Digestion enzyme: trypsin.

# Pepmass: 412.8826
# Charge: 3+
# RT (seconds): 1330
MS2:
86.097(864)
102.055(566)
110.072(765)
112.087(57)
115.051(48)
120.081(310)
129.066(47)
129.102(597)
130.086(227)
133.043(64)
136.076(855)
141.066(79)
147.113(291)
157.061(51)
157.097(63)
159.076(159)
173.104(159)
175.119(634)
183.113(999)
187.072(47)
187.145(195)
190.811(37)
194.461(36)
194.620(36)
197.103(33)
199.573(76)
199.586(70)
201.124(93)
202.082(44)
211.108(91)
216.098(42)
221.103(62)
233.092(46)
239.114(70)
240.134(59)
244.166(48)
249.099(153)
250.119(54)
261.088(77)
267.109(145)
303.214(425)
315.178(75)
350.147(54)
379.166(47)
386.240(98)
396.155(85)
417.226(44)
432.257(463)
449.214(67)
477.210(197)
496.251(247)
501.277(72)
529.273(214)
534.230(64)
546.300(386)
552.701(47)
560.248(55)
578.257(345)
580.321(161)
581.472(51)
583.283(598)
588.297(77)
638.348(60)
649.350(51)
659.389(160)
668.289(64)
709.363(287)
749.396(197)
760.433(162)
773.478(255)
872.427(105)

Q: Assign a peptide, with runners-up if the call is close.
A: [Gln->pyro-Glu]-QVEHTLNEKR (0.99)

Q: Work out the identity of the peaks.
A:
ion	m/z
y1	175.119
y2	303.214
y3	432.257
y4	546.300
y5	659.389
y6	760.433
b2	211.108
b4	477.210
b5	578.257
y4-NH3	529.273
b5-H2O	560.248
a2	183.113
a4	449.214
internal HT-H2O	221.103
internal HT	239.114
internal EH-H2O	249.099
internal EH	267.109
immonium L/I	86.097
immonium E	102.055
immonium H	110.072
immonium R-NH3	112.087

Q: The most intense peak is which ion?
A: Peak m/z 183.113 -> a2: the first 2 residues (QV), charge 1+, minus CO.

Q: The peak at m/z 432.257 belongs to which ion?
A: For m/z 432.257, the assignment is y3: the last 3 residues (EKR), charge 1+.